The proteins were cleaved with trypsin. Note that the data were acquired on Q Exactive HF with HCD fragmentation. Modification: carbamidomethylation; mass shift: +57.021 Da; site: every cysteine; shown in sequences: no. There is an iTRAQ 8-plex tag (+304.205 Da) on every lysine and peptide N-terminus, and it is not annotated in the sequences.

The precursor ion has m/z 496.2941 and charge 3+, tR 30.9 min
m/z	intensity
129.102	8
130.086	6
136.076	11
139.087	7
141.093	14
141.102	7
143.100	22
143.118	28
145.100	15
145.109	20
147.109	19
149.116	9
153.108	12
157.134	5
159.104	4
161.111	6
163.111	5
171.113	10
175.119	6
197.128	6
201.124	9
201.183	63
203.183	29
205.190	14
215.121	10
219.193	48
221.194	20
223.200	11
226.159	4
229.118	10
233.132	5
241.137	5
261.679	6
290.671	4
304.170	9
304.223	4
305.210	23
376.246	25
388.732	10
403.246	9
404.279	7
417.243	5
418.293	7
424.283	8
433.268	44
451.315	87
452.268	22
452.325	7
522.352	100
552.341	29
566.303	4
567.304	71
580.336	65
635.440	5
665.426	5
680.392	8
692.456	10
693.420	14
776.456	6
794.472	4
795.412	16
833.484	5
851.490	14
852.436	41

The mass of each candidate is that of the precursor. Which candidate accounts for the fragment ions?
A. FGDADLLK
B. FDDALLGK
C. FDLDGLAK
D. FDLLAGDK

Select C (FDLDGLAK).

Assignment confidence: secure, 99%
Ion assignments:
ion	m/z
y2+	522.35
y1+	451.32
b2+	567.30
b5+	852.44
tag ion	305.21
y6-NH3++	452.27
b4+	795.41
y4+	692.46
a1+	424.28
b3+	680.39
y2++	261.68
y3+	635.44
y1++	226.16